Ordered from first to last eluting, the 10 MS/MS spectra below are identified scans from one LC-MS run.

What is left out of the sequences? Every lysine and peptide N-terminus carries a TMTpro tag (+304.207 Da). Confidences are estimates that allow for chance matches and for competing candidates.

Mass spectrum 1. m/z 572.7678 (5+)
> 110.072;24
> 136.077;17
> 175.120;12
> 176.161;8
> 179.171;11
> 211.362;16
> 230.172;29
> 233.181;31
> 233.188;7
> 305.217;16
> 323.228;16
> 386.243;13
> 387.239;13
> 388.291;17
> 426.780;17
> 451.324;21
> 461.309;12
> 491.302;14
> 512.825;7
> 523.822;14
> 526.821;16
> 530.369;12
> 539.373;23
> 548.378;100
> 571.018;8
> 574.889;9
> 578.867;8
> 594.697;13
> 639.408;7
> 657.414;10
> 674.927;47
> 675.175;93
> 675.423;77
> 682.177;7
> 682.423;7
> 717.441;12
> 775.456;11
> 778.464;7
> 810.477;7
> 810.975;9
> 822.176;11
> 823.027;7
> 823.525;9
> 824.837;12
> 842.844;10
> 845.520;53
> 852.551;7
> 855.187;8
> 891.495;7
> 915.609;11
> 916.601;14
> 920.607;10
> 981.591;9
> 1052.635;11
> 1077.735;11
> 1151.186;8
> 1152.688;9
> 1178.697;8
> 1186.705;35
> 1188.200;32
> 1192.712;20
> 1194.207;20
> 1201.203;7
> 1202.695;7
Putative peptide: KDEAPKEAPKPK picked at isotope +1, very high, 99%
Modified residues: only the fixed ones; Protein: Neurofilament heavy polypeptide (Nefh, P19246); Precursor neutral mass: 2858.803 Da (M+1 peak)
Peak annotations: 305.217 -> intact tag, 426.780 -> b2(2+), 451.324 -> y1, 491.302 -> b3(2+), 526.821 -> b4(2+), 530.369 -> y2-H2O, 539.373 -> y4(2+), 548.378 -> y2, 571.018 -> b7(3+), 574.889 -> y5(2+), 594.697 -> b8(3+), 639.408 -> y6(2+), 852.551 -> b2, 981.591 -> b3, 1052.635 -> b4, 1077.735 -> y4

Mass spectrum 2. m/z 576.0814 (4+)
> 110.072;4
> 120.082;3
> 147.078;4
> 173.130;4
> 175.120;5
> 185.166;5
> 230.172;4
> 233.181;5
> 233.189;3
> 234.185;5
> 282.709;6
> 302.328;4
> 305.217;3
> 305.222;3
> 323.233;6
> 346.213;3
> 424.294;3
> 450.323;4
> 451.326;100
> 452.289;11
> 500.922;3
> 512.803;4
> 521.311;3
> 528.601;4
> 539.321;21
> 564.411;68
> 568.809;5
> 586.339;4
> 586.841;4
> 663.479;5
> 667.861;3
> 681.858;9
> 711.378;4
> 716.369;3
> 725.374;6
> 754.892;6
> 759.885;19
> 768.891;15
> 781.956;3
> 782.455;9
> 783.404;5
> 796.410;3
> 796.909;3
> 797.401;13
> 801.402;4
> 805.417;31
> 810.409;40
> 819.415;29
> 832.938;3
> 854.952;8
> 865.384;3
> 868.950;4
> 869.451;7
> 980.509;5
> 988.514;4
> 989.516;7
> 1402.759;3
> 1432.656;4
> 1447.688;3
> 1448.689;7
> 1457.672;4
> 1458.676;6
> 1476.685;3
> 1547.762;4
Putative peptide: FSPTQDRPESSTVLK picked at isotope +1, very high, 99%
Modified residues: only the fixed ones; Protein: Serine/arginine repetitive matrix protein 2 (Srrm2, Q8BTI8); Precursor neutral mass: 2300.296 Da (M+1 peak)
Peak annotations: 120.082 -> imm. F, 282.709 -> y2(2+), 305.217 -> intact tag, 424.294 -> a1, 451.326 -> y1, 452.289 -> b1, 521.311 -> b2-H2O, 539.321 -> b2, 564.411 -> y2, 568.809 -> b7(2+), 663.479 -> y3, 681.858 -> b9(2+), 716.369 -> b10-H2O(2+), 725.374 -> b10(2+), 759.885 -> b11-H2O(2+), 768.891 -> b11(2+), 810.409 -> b12-H2O(2+), 819.415 -> b12(2+), 868.950 -> b13(2+), 869.451 -> b13(2+) iso1, 980.509 -> b6

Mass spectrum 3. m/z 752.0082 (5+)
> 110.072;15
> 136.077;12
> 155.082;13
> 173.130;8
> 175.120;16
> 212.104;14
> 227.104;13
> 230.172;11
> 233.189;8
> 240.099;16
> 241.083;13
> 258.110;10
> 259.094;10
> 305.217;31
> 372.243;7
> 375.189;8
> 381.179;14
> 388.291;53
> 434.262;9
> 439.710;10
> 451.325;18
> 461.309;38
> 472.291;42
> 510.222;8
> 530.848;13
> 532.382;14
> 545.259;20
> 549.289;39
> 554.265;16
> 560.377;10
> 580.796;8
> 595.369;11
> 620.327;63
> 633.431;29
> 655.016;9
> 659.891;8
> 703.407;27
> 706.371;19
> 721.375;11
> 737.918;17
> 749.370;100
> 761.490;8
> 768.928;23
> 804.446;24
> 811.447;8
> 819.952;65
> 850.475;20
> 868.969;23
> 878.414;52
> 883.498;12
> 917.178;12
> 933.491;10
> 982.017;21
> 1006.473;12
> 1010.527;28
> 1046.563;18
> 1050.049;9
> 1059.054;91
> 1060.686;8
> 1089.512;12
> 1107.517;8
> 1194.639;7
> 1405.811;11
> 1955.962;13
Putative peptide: EDAEEQTVKPGPEEAMSEEGKVPLSR picked at isotope +1, very high, 99%
Modified residues: only the fixed ones; Protein: Microtubule-associated protein 1A (Map1a, Q9QYR6); Precursor neutral mass: 3755.005 Da (M+1 peak)
Peak annotations: 155.082 -> int(PG), 175.120 -> y1, 227.104 -> int(PE), 240.099 -> int(EQ-H2O), 241.083 -> int(EE-H2O), 258.110 -> int(EQ), 259.094 -> int(EE), 305.217 -> intact tag, 381.179 -> int(PGPE), 434.262 -> b1, 472.291 -> y4, 510.222 -> int(PGPEE), 530.848 -> y7(2+), 532.382 -> int(VK), 549.289 -> b2, 595.369 -> y8(2+), 620.327 -> b3, 633.431 -> int(TVK), 655.016 -> y15(3+), 659.891 -> y9(2+), 703.407 -> y10(2+), 706.371 -> y17(3+), 721.375 -> a4, 749.370 -> b4, 761.490 -> int(QTVK), 768.928 -> y11(2+), 804.446 -> y12(2+), 819.952 -> b9(2+), 850.475 -> y18(3+), 868.969 -> y13(2+), 878.414 -> b5, 883.498 -> y19(3+), 917.178 -> y20(3+), 933.491 -> y14(2+), 982.017 -> y15(2+), 1006.473 -> b6, 1010.527 -> y16(2+), 1050.049 -> y17-H2O(2+), 1059.054 -> y17(2+), 1060.686 -> y7, 1089.512 -> b7-H2O, 1107.517 -> b7, 1405.811 -> y10

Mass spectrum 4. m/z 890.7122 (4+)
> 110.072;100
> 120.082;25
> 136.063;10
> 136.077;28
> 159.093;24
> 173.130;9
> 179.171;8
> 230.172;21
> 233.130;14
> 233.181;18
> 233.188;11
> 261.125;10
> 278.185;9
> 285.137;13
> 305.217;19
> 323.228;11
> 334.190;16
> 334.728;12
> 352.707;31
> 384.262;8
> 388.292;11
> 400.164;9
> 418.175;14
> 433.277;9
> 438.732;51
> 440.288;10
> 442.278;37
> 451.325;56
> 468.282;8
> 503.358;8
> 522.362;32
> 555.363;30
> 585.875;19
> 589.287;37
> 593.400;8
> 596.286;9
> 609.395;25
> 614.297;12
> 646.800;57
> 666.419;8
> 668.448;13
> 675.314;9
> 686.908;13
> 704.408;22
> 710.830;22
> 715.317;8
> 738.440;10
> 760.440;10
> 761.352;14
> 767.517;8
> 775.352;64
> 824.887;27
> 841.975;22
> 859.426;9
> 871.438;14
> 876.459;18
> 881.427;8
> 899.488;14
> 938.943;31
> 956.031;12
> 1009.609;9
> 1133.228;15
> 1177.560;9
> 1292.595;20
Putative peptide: GRADGDWDDQEVLDYFSDKESAK picked at isotope +1, very high, 99%
Modified residues: only the fixed ones; Protein: Bcl-2-associated transcription factor 1 (Bclaf1, Q8K019); Precursor neutral mass: 3558.820 Da (M+1 peak)
Peak annotations: 120.082 -> imm. F, 136.077 -> imm. Y, 159.093 -> imm. W, 305.217 -> intact tag, 352.707 -> b4(2+), 438.732 -> b6(2+), 451.325 -> y1, 522.362 -> y2, 585.875 -> y5(2+), 589.287 -> b8(2+), 609.395 -> y3, 646.800 -> b9(2+), 686.908 -> y7(2+), 704.408 -> b4, 710.830 -> b10(2+), 738.440 -> y4, 760.440 -> y8(2+), 775.352 -> b11(2+), 824.887 -> b12(2+), 841.975 -> y9(2+), 859.426 -> b6-NH3, 876.459 -> b6, 881.427 -> b13(2+), 899.488 -> y10(2+), 938.943 -> b14(2+), 956.031 -> y11(2+), 1177.560 -> b8, 1292.595 -> b9

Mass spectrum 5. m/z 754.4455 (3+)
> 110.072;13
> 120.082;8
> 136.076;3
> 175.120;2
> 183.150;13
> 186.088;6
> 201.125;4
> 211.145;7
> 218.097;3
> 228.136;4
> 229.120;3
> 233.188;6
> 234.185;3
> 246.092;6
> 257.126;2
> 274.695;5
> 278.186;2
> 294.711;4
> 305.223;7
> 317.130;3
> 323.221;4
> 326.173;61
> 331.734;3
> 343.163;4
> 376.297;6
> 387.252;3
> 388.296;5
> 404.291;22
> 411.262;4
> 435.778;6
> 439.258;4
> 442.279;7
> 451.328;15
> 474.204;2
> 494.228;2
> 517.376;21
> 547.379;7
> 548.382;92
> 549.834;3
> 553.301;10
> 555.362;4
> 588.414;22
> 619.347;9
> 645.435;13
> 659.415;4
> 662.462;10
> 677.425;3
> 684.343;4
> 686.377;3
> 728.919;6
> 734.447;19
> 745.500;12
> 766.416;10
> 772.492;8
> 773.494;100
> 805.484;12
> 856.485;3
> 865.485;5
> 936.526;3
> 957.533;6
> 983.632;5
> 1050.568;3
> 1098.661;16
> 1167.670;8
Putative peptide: VIAGQPLDINMAGEPK, very high, 99%
Modified residues: only the fixed ones; Protein: RNA-binding Raly-like protein (Ralyl, Q8BTF8); Precursor neutral mass: 2260.315 Da
Peak annotations: 183.150 -> int(PL-CO), 186.088 -> int(GQ), 201.125 -> int(LD-CO), 211.145 -> int(PL), 218.097 -> int(NM-CO), 228.136 -> int(IN), 229.120 -> int(LD), 246.092 -> int(NM), 257.126 -> int(AGQ), 274.695 -> y2(2+), 317.130 -> int(NMA), 326.173 -> int(PLD), 343.163 -> int(DIN), 376.297 -> a1, 404.291 -> b1, 439.258 -> int(PLDI), 451.328 -> y1, 517.376 -> b2, 548.382 -> y2, 588.414 -> b3, 645.435 -> b4, 659.415 -> y3-H2O, 677.425 -> y3, 734.447 -> y4, 745.500 -> a5, 773.494 -> b5, 805.484 -> y5, 936.526 -> y6, 983.632 -> b7, 1050.568 -> y7, 1098.661 -> b8

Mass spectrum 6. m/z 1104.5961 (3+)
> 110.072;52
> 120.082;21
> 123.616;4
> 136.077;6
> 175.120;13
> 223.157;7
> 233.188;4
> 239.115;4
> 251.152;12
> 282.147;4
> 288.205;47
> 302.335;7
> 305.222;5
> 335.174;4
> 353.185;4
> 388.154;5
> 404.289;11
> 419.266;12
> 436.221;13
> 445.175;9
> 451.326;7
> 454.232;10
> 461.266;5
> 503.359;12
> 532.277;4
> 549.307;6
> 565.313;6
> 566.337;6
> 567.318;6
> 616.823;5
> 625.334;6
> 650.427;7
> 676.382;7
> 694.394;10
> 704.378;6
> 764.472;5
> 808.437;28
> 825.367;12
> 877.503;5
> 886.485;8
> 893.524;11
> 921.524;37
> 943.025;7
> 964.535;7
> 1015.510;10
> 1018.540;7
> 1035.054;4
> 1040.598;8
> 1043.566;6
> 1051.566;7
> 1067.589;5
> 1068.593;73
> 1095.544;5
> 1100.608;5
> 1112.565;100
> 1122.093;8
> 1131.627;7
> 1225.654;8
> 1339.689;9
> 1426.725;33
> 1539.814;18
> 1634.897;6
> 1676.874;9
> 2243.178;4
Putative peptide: NFQNIFPPSATLHLSNIPPSVAEEDLR picked at isotope +1, very high, 99%
Modified residues: only the fixed ones; Protein: Polypyrimidine tract-binding protein 2 (Ptbp2, Q91Z31); Precursor neutral mass: 3310.766 Da (M+1 peak)
Peak annotations: 110.072 -> imm. H, 120.082 -> imm. F, 175.120 -> y1, 223.157 -> int(LH-CO), 251.152 -> int(LH), 282.147 -> int(PPS), 288.205 -> y2, 353.185 -> int(PPSA), 419.266 -> b1, 454.232 -> int(PPSAT), 532.277 -> y4, 549.307 -> b2-NH3, 566.337 -> b2, 567.318 -> int(PPSATL), 676.382 -> b3-H2O, 694.394 -> b3, 808.437 -> b4, 886.485 -> b13(2+), 893.524 -> a5, 921.524 -> b5, 943.025 -> b14(2+), 1015.510 -> y9, 1035.054 -> b16-NH3(2+), 1040.598 -> a6, 1043.566 -> b16(2+), 1051.566 -> b6-NH3, 1068.593 -> b6, 1095.544 -> y10-NH3, 1112.565 -> y10, 1122.093 -> y21(2+), 1225.654 -> y11, 1339.689 -> y12, 1426.725 -> y13, 1539.814 -> y14, 1634.897 -> b12, 1676.874 -> y15, 2243.178 -> y21

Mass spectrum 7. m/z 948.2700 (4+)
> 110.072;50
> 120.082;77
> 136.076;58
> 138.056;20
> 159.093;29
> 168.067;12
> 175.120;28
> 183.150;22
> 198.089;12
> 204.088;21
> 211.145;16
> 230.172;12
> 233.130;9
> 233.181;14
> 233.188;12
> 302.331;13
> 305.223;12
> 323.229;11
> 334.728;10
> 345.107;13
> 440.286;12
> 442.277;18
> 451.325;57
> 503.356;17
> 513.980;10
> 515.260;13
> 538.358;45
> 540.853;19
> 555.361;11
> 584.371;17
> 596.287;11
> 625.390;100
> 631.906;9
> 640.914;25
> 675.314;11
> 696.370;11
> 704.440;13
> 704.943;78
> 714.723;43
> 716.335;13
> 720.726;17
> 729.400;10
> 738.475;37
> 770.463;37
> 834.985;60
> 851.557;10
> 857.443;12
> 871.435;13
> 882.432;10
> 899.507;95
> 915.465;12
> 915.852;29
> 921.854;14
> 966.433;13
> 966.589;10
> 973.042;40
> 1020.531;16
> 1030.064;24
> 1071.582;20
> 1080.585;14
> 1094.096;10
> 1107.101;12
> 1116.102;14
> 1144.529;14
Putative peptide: KETISLQMEEFNTAIYSNDDLLSSK picked at isotope +1, high, 95%
Modified residues: only the fixed ones; Protein: Reticulon-4 (Rtn4, Q99P72); Precursor neutral mass: 3789.051 Da (M+1 peak)
Peak annotations: 120.082 -> imm. F, 136.076 -> imm. Y, 345.107 -> int(NDD), 451.325 -> y1, 538.358 -> y2, 540.853 -> b4(2+), 584.371 -> b5(2+), 625.390 -> y3, 631.906 -> b6-H2O(2+), 640.914 -> b6(2+), 704.943 -> b7(2+), 738.475 -> y4, 770.463 -> b8(2+), 834.985 -> b9(2+), 851.557 -> y5, 899.507 -> b10(2+), 966.589 -> y6, 973.042 -> b11(2+), 1030.064 -> b12(2+), 1071.582 -> b13-H2O(2+), 1080.585 -> b13(2+), 1107.101 -> b14-H2O(2+), 1116.102 -> b14(2+)

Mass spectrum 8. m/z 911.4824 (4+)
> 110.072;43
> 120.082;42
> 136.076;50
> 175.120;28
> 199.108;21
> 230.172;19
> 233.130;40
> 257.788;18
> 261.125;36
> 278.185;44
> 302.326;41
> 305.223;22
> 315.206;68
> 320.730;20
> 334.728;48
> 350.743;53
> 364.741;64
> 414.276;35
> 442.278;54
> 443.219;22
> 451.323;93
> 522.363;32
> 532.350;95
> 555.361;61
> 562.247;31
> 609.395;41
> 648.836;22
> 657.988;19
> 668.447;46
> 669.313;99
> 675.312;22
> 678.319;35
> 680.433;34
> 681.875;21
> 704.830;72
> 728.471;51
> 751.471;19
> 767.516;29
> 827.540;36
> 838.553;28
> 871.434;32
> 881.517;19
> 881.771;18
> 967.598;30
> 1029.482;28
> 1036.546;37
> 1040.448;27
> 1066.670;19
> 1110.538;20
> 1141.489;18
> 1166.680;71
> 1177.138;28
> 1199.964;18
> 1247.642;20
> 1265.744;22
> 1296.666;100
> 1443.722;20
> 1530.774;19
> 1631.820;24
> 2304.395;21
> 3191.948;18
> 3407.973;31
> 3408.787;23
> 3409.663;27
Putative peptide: LNPVVGTVYGPEFYAVTSFPYPTTGTAVAYR picked at isotope +1, high, 90%
Modified residues: only the fixed ones; Protein: RNA binding protein fox-1 homolog 3 (Rbfox3, Q8BIF2); Precursor neutral mass: 3641.900 Da (M+1 peak)
Peak annotations: 120.082 -> imm. F, 136.076 -> imm. Y, 175.120 -> y1, 532.350 -> b2, 648.836 -> y12(2+), 728.471 -> b4, 827.540 -> b5, 967.598 -> b7-H2O, 1036.546 -> y10, 1066.670 -> b8-H2O, 1296.666 -> y12, 1443.722 -> y13, 1530.774 -> y14, 1631.820 -> y15

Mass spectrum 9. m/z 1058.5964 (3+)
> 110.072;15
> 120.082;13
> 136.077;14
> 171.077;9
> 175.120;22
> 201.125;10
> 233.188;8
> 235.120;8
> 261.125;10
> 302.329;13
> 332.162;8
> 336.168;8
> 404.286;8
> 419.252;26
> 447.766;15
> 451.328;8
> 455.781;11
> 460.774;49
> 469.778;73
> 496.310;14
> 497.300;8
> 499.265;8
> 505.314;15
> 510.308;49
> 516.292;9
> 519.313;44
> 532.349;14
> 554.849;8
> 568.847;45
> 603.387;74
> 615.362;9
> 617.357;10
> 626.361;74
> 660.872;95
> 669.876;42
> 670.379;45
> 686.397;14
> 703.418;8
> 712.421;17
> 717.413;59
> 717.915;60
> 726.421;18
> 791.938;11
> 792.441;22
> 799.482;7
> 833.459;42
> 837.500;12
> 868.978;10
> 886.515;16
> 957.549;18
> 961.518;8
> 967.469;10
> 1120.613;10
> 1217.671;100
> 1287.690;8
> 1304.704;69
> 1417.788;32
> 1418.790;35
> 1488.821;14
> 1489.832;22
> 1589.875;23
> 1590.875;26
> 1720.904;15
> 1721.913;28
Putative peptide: NIAPHTVVDSIMTALSPYASLAVNNIR picked at isotope +2, very high, 99%
Modified residues: only the fixed ones; Protein: RNA-binding protein 5 (Rbm5, Q91YE7); Precursor neutral mass: 3172.767 Da (M+2 peak)
Peak annotations: 110.072 -> imm. H, 136.077 -> imm. Y, 175.120 -> y1, 201.125 -> int(TV), 235.120 -> int(PH), 261.125 -> int(PY), 332.162 -> int(PYA), 336.168 -> int(PHT), 419.252 -> b1, 460.774 -> b6-H2O(2+), 469.778 -> b6(2+), 499.265 -> y4-NH3, 510.308 -> b7-H2O(2+), 516.292 -> y4, 519.313 -> b7(2+), 532.349 -> b2, 568.847 -> b8(2+), 603.387 -> b3, 615.362 -> y5, 617.357 -> b9-H2O(2+), 626.361 -> b9(2+), 660.872 -> b10-H2O(2+), 669.876 -> b10(2+), 670.379 -> b10(2+) iso1, 686.397 -> y6, 717.413 -> b11-H2O(2+), 717.915 -> b11-NH3(2+), 726.421 -> b11(2+), 791.938 -> b12(2+), 792.441 -> b12(2+) iso1, 799.482 -> y7, 833.459 -> b13-H2O(2+), 837.500 -> b5, 868.978 -> b14-H2O(2+), 886.515 -> y8, 957.549 -> y9, 1120.613 -> y10, 1217.671 -> y11, 1287.690 -> y12-NH3, 1304.704 -> y12, 1417.788 -> y13, 1418.790 -> y13 iso1, 1488.821 -> y14, 1489.832 -> y14 iso1, 1589.875 -> y15, 1590.875 -> y15 iso1, 1720.904 -> y16, 1721.913 -> y16 iso1

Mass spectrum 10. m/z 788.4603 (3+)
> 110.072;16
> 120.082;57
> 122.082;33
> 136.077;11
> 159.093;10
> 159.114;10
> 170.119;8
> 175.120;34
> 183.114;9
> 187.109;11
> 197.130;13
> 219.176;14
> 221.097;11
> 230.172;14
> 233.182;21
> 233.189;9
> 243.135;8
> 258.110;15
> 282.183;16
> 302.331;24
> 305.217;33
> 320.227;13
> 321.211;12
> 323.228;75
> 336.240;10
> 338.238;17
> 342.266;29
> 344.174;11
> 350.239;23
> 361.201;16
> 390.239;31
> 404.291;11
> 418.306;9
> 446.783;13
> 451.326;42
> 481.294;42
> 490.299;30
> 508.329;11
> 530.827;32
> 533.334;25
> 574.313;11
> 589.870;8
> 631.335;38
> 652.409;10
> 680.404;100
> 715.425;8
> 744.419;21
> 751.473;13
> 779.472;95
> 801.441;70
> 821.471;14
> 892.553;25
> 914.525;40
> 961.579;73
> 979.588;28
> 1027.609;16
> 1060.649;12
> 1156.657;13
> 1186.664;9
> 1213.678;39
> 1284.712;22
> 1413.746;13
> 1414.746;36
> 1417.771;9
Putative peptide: VEFVLSVAGEIIGLGNVWR picked at isotope +1, very high, 99%
Modified residues: only the fixed ones; Protein: Sodium- and chloride-dependent GABA transporter 3 (Slc6a11, P31650); Precursor neutral mass: 2362.359 Da (M+1 peak)
Peak annotations: 120.082 -> imm. F, 159.093 -> imm. W, 159.114 -> int(SV-CO), 175.120 -> y1, 187.109 -> int(SV), 243.135 -> int(EI), 258.110 -> int(AGE), 305.217 -> intact tag, 344.174 -> y2-NH3, 361.201 -> y2, 404.291 -> b1, 533.334 -> b2, 574.313 -> y4, 631.335 -> y5, 652.409 -> a3, 680.404 -> b3, 744.419 -> y6, 751.473 -> a4, 779.472 -> b4, 801.441 -> y7, 892.553 -> b5, 914.525 -> y8, 961.579 -> b6-H2O, 979.588 -> b6, 1027.609 -> y9, 1060.649 -> b7-H2O, 1156.657 -> y10, 1213.678 -> y11, 1284.712 -> y12

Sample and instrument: Material from Mus musculus was analysed. Trizol phase separation; XRNAX interphase extraction after 254 nm UV crosslinking, silica purification, RNase A; trypsin digestion, on-column TMT labelling, high-pH fractionation; nano-LC PepMap C18, Q Exactive HF-X, HCD, data-dependent acquisition. Experimental condition: material: whole brain. Peptides were produced with trypsin as the protease. Peptides were fragmented with HCD and the spectra were recorded on Q Exactive HF-X.